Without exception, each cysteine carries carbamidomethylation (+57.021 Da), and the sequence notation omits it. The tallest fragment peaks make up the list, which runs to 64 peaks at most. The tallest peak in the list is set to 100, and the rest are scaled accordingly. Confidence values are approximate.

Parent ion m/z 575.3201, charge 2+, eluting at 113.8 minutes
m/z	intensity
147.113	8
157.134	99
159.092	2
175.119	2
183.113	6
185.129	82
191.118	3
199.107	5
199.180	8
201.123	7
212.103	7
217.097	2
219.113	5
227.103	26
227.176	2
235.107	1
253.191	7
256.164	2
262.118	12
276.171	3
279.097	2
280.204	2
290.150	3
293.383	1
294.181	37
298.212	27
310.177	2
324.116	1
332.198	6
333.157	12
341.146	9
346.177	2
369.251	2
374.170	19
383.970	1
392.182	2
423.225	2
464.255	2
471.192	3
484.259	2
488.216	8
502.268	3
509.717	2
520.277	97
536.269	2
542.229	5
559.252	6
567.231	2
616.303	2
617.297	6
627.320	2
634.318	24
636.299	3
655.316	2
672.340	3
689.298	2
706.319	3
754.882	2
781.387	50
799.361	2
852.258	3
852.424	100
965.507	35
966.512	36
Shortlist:
  ALIAFNPEFK: 99%
Modified residues: none | Formula: C56H84N12O14 | Precursor error: +2.3 ppm | Matched intensity: 89% | Backbone bonds with an ion: 8 of 9 | Protein: Small ribosomal subunit protein uS9 (rpsI, Q6MQH4) | Taxon: Bdellovibrio bacteriovorus | Precursor neutral mass: 1148.626 Da
Assigned peaks:
147.113,y1
294.181,y2
423.225,y3
520.277,y4
634.318,y5
781.387,y6
852.424,y7
965.507,y8
185.129,b2
298.212,b3
369.251,b4
276.171,y2-H2O
502.268,y4-H2O
616.303,y5-H2O
617.297,y5-NH3
280.204,b3-H2O
157.134,a2
191.118,internal AF-CO
199.107,internal PE-CO
199.180,internal LI-CO
212.103,internal NP
219.113,internal AF
227.103,internal PE
227.176,internal LI
262.118,internal FN
332.198,internal IAF
333.157,internal AFN
341.146,internal NPE
374.170,internal PEF
488.216,internal FNPE
966.512,y8 iso1

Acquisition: The proteins were cleaved with trypsin. Fragmentation was done with HCD.